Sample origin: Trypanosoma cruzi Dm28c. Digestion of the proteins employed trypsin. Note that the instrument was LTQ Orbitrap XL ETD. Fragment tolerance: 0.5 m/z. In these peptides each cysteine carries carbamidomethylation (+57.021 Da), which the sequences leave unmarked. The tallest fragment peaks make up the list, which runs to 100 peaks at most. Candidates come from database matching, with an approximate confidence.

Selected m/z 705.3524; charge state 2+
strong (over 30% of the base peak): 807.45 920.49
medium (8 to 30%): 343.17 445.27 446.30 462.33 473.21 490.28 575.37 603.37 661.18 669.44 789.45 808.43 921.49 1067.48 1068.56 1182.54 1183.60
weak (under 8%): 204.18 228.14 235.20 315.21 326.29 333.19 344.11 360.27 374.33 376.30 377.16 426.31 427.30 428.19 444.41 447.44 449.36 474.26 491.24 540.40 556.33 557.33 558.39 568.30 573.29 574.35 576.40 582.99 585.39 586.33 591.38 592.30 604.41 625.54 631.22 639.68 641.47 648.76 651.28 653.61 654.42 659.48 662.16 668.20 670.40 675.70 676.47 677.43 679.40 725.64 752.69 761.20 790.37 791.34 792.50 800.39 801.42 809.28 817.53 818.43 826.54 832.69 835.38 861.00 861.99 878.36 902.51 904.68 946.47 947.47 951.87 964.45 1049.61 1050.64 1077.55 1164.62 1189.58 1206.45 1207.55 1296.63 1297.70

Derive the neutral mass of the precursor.
The m/z less the proton mass (1.00728), all multiplied by 2, is 1408.690 Da.

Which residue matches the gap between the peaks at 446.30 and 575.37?
A difference of 129.07 is observed; it matches glutamate (E), residue mass 129.04.

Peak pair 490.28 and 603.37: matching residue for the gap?
Delta = 113.09; match: leucine or isoleucine (L/I) (residue mass 113.08).

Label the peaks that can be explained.
807.45 -> y7, 920.49 -> y8, 808.43 -> y7 M+1, 1182.54 -> y10, 575.37 -> y5, 1067.48 -> y9, 921.49 -> y8 M+1, 1183.60 -> y10 M+1, 446.30 -> y4, 343.17 -> b3, 603.37 -> b5, 473.21 -> b4-NH3, 1068.56 -> y9 M+1, 490.28 -> b4, 789.45 -> y7-H2O, 462.33 -> a4, 558.39 -> y5-NH3, 604.41 -> b5 M+1, 333.19 -> y3, 902.51 -> y8-H2O, 557.33 -> y5-H2O, 586.33 -> b5-NH3, 576.40 -> y5 M+1, 835.38 -> b7, 228.14 -> b2, 1296.63 -> y11, 1050.64 -> y9-NH3, 585.39 -> b5-H2O, 947.47 -> b8-NH3, 474.26 -> b4-NH3 M+1, 1077.55 -> b9, 447.44 -> y4 M+1, 1189.58 -> b10-NH3, 964.45 -> b8, 1164.62 -> y10-H2O, 491.24 -> b4 M+1, 204.18 -> y2, 1297.70 -> y11 M+1, 946.47 -> b8-H2O

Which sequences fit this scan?
LNDFLTMELEGK
Chance of being right: 99%